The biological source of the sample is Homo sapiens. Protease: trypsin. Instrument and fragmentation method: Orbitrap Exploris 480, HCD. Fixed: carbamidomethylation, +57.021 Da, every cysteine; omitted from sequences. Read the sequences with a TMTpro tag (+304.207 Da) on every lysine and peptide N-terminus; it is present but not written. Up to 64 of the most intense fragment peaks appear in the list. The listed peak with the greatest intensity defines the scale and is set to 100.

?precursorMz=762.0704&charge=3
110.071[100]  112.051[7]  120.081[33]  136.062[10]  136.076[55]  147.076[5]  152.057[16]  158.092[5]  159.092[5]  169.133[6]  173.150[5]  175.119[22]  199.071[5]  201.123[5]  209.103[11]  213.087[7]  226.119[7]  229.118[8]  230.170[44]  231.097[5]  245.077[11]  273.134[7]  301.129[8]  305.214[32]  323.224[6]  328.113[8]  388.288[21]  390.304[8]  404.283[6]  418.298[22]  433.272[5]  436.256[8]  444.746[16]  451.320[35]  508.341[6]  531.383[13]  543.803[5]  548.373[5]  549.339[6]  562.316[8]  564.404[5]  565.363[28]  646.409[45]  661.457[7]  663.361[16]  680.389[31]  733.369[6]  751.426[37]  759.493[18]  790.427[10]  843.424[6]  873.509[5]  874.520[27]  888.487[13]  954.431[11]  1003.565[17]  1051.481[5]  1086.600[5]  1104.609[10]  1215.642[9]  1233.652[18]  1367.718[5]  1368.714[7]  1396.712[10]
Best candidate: LLDIDETEYHADGGK
Posterior probability: 99%
Modified residues: only the fixed ones
Chemical formula: C88[13C]14H160N20[15N]4O34
Calculated mass: 2283.1880 Da
Precursor mass error: +0.6 ppm
Explained intensity: 68%
Cleavages seen: 14 of 14
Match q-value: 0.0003
Protein match: Receptor tyrosine-protein kinase erbB-2 (ERBB2, P04626)
Protein positions: 869-883
Neutral mass: 2283.189 Da
Residues whose order the peaks leave open: none
Fragment ions: [(451.320, "y1"), (508.341, "y2"), (565.363, "y3"), (680.389, "y4"), (751.426, "y5"), (888.487, "y6"), (444.746, "y6(2+)"), (418.298, "b1"), (531.383, "b2"), (646.409, "b3"), (759.493, "b4"), (874.520, "b5"), (1003.565, "b6"), (1104.609, "b7"), (1233.652, "b8"), (1396.712, "b9"), (663.361, "y4-17"), (1086.600, "b7-18"), (1215.642, "b8-18"), (390.304, "a1"), (1368.714, "a9"), (201.123, "LD-28 internal"), (209.103, "HA internal"), (213.087, "ET-18 internal"), (229.118, "LD internal"), (231.097, "ET internal"), (245.077, "DE internal"), (273.134, "YH-28 internal"), (301.129, "YH internal"), (110.071, "immonium H"), (136.076, "immonium Y"), (305.214, "tag ion")]